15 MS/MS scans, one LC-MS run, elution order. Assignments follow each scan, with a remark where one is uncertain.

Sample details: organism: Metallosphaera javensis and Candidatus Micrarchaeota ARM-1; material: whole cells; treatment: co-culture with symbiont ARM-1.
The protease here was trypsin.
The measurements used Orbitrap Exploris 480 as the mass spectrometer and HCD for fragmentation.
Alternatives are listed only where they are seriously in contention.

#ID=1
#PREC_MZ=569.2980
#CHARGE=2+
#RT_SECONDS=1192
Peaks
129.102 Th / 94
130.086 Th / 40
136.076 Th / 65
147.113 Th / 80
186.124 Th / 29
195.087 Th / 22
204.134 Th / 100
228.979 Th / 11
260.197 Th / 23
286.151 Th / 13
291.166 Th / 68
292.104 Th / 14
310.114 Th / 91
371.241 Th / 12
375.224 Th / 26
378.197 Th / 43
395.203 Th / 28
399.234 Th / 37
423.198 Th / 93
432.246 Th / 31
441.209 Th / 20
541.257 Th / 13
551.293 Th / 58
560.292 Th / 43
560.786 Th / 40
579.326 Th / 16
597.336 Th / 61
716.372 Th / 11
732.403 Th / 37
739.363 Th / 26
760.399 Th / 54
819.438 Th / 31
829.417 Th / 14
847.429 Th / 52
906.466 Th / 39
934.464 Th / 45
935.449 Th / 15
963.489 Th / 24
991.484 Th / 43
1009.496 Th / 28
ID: RELPTYSSGK 99%
Precursor mass error: -1.0 ppm | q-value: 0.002
Annotated peaks: 129.102 y1-H2O, 130.086 y1-NH3, 136.076 immonium Y, 147.113 y1, 186.124 y2-H2O, 204.134 y2, 286.151 b2, 291.166 y3, 371.241 a3, 378.197 y4, 399.234 b3, 541.257 y5, 560.292 parent-H2O++, 560.786 parent-NH3++, 579.326 b5-H2O, 597.336 b5, 732.403 a6, 739.363 y7, 760.399 b6, 819.438 a7, 829.417 b7-H2O, 847.429 b7, 906.466 a8, 934.464 b8, 963.489 a9, 991.484 b9

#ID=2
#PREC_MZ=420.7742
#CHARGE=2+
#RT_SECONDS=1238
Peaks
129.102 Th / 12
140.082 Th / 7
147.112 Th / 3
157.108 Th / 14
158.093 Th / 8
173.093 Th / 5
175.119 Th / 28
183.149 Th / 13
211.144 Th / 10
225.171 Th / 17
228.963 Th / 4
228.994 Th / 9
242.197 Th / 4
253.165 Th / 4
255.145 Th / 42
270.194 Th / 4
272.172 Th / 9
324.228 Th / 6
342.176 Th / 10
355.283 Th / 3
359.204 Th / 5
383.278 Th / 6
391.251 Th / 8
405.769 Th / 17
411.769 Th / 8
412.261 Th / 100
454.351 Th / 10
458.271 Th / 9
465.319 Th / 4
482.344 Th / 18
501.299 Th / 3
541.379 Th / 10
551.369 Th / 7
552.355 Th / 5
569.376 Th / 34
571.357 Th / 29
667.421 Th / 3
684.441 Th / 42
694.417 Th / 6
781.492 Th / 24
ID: unknown

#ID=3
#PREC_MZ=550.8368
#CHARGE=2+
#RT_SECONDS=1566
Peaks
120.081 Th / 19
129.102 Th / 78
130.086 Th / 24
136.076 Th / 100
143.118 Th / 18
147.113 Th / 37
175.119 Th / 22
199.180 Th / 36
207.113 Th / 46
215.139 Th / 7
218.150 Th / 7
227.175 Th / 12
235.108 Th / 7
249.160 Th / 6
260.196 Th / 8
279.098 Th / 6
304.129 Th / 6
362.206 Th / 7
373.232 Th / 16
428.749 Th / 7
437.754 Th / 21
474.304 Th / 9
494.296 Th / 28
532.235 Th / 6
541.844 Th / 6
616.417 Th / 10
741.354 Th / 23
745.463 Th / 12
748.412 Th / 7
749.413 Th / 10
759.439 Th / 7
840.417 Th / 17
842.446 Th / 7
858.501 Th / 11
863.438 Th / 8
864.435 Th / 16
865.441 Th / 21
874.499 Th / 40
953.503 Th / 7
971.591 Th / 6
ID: LIEEK(+14.02)VISR 90%
Precursor mass error: -1.0 ppm | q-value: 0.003
Annotated peaks: 175.119 y1, 199.180 a2, 227.175 b2, 373.232 y6++, 428.749 y7-H2O++, 437.754 y7++, 474.304 y4, 494.296 y8++, 616.417 y5, 745.463 y6, 874.499 y7

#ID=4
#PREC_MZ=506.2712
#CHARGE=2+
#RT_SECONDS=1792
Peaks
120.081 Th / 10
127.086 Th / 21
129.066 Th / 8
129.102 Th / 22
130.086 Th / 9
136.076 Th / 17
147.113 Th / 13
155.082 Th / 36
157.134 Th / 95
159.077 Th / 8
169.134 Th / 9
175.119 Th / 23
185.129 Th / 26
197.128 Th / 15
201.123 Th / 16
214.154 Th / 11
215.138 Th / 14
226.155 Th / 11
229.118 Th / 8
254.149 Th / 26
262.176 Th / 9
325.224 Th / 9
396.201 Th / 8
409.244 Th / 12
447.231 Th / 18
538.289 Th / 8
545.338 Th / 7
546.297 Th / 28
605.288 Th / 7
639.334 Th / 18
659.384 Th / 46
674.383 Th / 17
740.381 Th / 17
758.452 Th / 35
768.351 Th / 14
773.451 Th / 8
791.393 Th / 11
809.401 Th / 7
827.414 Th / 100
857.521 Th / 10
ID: none found

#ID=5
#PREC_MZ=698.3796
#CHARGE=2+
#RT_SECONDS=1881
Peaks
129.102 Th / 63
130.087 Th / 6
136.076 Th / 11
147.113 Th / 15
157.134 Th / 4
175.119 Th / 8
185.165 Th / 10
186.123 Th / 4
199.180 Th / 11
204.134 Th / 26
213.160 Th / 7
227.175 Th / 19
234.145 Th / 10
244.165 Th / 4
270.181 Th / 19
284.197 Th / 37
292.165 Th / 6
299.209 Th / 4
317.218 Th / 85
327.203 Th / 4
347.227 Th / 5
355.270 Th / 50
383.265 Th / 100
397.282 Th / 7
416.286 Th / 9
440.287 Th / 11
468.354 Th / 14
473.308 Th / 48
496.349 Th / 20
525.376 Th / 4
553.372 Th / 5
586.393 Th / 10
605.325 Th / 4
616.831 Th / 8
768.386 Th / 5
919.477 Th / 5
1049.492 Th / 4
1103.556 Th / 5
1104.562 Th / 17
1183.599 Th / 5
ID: VLTSNLYTQQTK 75%; alternatively none of these 25%
Annotated peaks: 129.102 y1-H2O, 130.087 y1-NH3, 136.076 immonium Y, 147.113 y1, 185.165 a2, 213.160 b2, 605.325 y5, 768.386 y6, 1183.599 y10

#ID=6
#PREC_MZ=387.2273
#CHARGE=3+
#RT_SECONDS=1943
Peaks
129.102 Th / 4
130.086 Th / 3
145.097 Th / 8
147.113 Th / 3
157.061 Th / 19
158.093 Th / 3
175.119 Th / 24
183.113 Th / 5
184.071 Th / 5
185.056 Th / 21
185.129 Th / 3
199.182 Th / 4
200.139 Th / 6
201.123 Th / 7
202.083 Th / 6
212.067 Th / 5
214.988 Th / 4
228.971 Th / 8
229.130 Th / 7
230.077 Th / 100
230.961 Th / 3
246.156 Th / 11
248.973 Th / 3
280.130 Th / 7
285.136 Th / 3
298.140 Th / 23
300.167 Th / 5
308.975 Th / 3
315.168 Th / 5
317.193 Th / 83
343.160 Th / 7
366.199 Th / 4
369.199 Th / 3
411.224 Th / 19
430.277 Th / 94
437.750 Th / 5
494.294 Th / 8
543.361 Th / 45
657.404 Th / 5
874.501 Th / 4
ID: TALSEVEK(+14.02)LR 20%; alternatively TALSEVE(+14.02)KLR 5%; alternatively TALSE(+14.02)VEKLR 5%; alternatively none of these 70%
The site of the modification is ambiguous.
Annotated peaks, assuming the first: 145.097 a2, 158.093 y1-NH3, 175.119 y1, 437.750 y7++, 494.294 y8++, 874.501 y7

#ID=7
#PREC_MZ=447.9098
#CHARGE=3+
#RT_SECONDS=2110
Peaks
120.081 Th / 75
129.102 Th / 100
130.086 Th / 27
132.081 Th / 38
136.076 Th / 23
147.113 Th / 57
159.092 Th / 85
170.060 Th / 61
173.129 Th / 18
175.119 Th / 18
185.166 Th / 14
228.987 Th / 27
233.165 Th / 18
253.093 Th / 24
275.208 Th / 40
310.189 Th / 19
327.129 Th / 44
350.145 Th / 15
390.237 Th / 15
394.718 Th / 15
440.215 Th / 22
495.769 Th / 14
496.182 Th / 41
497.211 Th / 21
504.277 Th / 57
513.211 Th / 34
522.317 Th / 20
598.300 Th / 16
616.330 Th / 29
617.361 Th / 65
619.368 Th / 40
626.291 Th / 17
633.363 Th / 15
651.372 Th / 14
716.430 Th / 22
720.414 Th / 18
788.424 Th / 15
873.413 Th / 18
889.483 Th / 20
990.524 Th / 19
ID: no confident match

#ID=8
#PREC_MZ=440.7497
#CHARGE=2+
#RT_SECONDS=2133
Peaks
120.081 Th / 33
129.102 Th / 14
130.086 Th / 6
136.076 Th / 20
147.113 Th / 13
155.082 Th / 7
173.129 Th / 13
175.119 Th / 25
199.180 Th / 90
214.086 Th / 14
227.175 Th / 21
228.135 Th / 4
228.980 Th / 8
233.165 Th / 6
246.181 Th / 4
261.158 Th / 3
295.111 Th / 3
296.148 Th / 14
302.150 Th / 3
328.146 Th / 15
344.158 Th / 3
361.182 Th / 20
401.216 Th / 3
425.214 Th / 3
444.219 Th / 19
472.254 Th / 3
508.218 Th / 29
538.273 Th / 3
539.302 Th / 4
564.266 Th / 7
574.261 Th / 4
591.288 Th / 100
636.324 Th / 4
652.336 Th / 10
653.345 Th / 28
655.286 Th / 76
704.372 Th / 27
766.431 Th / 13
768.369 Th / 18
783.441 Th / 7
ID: PGFVAYVK 90%
Precursor mass error: -0.7 ppm | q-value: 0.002
Annotated peaks: 120.081 immonium F, 129.102 y1-H2O, 130.086 y1-NH3, 136.076 immonium Y, 147.113 y1, 155.082 b2, 246.181 y2, 302.150 b3, 401.216 b4, 472.254 b5, 783.441 y7

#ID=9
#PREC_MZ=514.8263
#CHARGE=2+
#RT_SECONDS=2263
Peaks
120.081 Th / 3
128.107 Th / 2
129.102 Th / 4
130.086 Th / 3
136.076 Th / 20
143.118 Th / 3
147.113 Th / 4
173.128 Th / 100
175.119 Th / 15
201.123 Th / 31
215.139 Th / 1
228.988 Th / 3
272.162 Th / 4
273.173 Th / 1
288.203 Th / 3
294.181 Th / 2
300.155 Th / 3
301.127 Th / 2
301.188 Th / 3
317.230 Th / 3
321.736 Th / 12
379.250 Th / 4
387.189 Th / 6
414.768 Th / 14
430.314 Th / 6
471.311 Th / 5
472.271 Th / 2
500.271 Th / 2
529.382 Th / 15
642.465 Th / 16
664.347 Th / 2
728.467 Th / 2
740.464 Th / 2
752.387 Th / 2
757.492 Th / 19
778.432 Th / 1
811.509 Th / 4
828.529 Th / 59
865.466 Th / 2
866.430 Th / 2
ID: SIADIVIK(+14.02)R 90%
Precursor mass error: -0.9 ppm | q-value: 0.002
Annotated peaks: 173.128 a2, 175.119 y1, 201.123 b2, 272.162 b3, 300.155 int(IAD), 317.230 y2, 321.736 y5++, 379.250 y6++, 387.189 b4, 414.768 y7++, 430.314 y3, 471.311 y8++, 500.271 b5, 529.382 y4, 642.465 y5, 740.464 y6-NH3, 757.492 y6, 811.509 y7-NH3, 828.529 y7

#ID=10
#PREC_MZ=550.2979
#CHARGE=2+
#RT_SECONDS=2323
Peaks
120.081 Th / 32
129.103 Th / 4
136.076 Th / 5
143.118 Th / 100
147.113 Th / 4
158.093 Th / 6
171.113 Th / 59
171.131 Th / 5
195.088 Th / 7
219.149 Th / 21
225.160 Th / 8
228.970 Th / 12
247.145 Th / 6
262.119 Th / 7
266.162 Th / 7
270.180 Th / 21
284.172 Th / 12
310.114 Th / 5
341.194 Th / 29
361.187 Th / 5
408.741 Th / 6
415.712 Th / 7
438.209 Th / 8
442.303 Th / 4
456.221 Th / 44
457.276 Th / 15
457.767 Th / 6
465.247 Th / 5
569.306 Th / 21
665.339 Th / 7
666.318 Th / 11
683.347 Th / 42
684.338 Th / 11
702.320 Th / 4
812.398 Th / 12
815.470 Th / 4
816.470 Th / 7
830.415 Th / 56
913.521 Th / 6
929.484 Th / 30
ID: GIVFNIN(+0.98)GHK 99%
Precursor mass error: -0.9 ppm | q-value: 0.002
Annotated peaks: 120.081 immonium F, 129.103 y1-H2O, 143.118 a2, 147.113 y1, 171.113 b2, 195.088 int(GH), 219.149 int(VF-CO), 247.145 int(VF), 262.119 int(FN), 266.162 y2-H2O, 270.180 b3, 284.172 y2, 310.114 int(N(+0.98)GH), 341.194 y3, 361.187 int(VFN), 415.712 y7++, 438.209 y4-H2O, 456.221 y4, 465.247 y8++, 569.306 y5, 666.318 y6-NH3, 683.347 y6, 830.415 y7, 929.484 y8

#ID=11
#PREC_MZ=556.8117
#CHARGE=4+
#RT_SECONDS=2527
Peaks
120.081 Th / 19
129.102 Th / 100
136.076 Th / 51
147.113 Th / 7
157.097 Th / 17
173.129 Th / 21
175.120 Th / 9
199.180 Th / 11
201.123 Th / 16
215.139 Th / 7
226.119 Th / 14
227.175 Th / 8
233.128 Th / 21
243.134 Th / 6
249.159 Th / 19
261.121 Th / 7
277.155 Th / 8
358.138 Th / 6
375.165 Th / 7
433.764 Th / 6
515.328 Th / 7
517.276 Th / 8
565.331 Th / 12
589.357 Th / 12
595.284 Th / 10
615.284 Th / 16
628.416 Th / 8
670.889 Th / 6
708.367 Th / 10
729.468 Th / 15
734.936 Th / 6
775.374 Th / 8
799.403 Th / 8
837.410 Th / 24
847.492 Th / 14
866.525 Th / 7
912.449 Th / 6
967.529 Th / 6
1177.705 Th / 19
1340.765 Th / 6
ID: not identified

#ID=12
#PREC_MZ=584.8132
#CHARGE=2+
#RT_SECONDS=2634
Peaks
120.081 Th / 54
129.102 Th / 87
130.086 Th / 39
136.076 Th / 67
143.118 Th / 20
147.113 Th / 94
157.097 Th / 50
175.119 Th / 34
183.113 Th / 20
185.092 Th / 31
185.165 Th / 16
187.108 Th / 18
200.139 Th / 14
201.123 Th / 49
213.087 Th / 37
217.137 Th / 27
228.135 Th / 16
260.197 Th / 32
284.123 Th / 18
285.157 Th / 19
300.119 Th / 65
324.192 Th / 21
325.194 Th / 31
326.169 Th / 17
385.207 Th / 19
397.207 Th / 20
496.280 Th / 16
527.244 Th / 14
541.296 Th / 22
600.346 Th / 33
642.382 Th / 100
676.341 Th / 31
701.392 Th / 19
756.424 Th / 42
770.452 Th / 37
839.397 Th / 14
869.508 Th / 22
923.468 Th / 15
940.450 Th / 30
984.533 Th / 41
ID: SPDLNPGELVK 99%
Precursor mass error: -1.5 ppm | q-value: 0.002
Annotated peaks: 129.102 y1-H2O, 130.086 y1-NH3, 147.113 y1, 157.097 a2, 185.092 b2, 284.123 int(PGE), 300.119 b3, 326.169 int(PDL), 397.207 int(PGEL), 527.244 b5, 541.296 y10++, 642.382 y6, 756.424 y7, 869.508 y8, 984.533 y9

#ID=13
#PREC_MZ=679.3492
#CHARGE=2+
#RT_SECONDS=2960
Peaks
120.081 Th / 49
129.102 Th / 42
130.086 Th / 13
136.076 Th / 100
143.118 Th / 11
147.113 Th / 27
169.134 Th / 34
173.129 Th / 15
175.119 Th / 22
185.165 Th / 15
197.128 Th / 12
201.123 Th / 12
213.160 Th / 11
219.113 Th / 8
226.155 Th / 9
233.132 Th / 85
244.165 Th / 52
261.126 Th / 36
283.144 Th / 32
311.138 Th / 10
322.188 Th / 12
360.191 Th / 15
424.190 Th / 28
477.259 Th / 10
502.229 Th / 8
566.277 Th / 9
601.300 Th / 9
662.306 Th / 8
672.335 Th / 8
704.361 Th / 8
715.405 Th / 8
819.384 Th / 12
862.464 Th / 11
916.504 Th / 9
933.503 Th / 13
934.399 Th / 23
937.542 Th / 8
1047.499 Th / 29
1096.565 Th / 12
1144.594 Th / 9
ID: M(+15.99)LYAFAEATVPK selected as M+1 99%
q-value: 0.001
Annotated peaks: 120.081 immonium F, 129.102 y1-H2O, 130.086 y1-NH3, 136.076 immonium Y, 147.113 y1, 173.129 int(TV-CO), 197.128 b2-CH4SO, 201.123 int(TV), 219.113 int(AF), 226.155 y2-H2O, 233.132 a2, 244.165 y2, 261.126 b2, 360.191 b3-CH4SO, 424.190 b3, 715.405 y7, 862.464 y8, 933.503 y9, 1096.565 y10

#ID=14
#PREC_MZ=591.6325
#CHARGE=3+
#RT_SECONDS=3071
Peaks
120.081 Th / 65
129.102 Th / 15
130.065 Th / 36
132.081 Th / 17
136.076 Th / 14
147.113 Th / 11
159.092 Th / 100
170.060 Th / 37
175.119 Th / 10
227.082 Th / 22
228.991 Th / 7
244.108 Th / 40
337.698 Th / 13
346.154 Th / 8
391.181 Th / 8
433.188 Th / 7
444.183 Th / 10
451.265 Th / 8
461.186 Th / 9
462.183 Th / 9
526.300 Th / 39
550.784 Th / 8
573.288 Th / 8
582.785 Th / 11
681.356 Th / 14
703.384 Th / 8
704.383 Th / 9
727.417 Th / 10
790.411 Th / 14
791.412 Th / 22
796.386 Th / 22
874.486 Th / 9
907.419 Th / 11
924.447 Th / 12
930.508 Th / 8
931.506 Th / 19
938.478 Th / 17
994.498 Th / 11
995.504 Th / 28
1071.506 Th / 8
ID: PDKTFIFQDTEYIR 90%
Precursor mass error: -1.4 ppm | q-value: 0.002
Annotated peaks: 120.081 immonium F, 136.076 immonium Y, 175.119 y1, 451.265 y3, 681.356 y5, 796.386 y6, 907.419 y7-NH3, 924.447 y7, 1071.506 y8

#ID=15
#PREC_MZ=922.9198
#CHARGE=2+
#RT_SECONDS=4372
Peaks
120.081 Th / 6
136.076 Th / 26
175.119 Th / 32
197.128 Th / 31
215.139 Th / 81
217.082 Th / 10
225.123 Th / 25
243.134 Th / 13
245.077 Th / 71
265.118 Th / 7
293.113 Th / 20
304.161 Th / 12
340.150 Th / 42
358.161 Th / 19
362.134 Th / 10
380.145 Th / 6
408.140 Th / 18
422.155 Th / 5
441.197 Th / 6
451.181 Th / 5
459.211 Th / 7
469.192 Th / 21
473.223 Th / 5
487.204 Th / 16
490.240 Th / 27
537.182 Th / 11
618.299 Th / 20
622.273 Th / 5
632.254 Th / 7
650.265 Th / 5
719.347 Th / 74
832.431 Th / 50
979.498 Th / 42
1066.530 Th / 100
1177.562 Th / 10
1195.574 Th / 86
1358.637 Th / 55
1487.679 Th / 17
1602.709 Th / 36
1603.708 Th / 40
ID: no peptide assigned